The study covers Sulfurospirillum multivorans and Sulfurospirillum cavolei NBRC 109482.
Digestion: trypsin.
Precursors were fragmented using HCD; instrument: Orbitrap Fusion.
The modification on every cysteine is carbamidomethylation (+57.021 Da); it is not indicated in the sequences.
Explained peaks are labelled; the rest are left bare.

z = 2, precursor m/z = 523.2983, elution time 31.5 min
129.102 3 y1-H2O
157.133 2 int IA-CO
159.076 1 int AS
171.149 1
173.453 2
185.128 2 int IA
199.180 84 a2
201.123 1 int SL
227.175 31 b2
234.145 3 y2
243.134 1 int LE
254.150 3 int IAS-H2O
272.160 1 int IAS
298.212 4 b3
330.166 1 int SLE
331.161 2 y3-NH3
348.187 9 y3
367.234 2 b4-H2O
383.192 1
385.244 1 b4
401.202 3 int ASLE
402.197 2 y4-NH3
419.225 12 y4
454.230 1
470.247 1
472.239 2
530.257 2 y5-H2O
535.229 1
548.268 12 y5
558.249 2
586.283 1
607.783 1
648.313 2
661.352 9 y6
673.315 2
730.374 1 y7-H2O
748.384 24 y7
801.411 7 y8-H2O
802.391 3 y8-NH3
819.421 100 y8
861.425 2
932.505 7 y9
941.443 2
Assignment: LIASLEANSK (prob. 0.99)
Modifications: none | Chemical formula: C45H80N12O16 | Theoretical neutral mass: 1044.5815 Da | Precursor mass error: +0.5 ppm | Bonds covered: 8 of 9 | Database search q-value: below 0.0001 | Protein match: Peptidoglycan-associated lipoprotein (pal, A0AA86ALS5) | Protein positions: 50-59